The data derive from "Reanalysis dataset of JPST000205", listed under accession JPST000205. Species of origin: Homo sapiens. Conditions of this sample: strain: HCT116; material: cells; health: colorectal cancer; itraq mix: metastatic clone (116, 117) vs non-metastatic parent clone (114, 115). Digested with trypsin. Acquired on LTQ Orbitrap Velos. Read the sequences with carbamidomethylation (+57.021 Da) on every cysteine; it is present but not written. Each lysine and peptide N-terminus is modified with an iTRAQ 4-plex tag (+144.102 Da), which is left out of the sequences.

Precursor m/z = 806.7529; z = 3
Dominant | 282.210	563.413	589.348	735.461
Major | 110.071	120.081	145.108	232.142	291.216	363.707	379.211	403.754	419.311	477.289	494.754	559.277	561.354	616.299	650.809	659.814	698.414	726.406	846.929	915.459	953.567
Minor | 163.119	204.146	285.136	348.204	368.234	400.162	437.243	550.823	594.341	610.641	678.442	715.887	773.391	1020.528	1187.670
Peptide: SFPLHFDENSFFAGDKK
Confidence in the match: 99%
Lower-ranked matches: none close
Mods: only the fixed ones
Molecular formula: C105[13C]9H164N25[15N]3O30
Theoretical neutral mass: 2417.2381 Da
Explained intensity: 96%
Backbone bonds with an ion: 15 of 16
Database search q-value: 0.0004
From protein: ERO1-like protein alpha (ERO1A, Q96HE7)
Neutral mass: 2417.237 Da
Stretches of unproven order: P3-L4
Peak annotations: 110.071 imm H; 120.081 imm F; 145.108 intact tag; 204.146 a1; 232.142 b1; 282.210 y2(2+); 285.136 int. HF; 291.216 y1; 348.204 int. PLH; 363.707 b5(2+); 368.234 y4(2+); 379.211 b2; 400.162 int. HFD; 403.754 y5(2+); 437.243 b6(2+); 477.289 y6(2+); 494.754 b7(2+); 550.823 y7(2+); 559.277 b8(2+); 561.354 a4; 563.413 y2; 589.348 b4; 594.341 y8(2+); 616.299 b9(2+); 650.809 b10-H2O(2+); 659.814 b10(2+); 678.442 y3; 698.414 a5; 715.887 y10(2+); 726.406 b5; 735.461 y4; 773.391 y11(2+); 846.929 y12(2+); 915.459 y13(2+); 953.567 y6; 1020.528 y15(2+); 1187.670 y8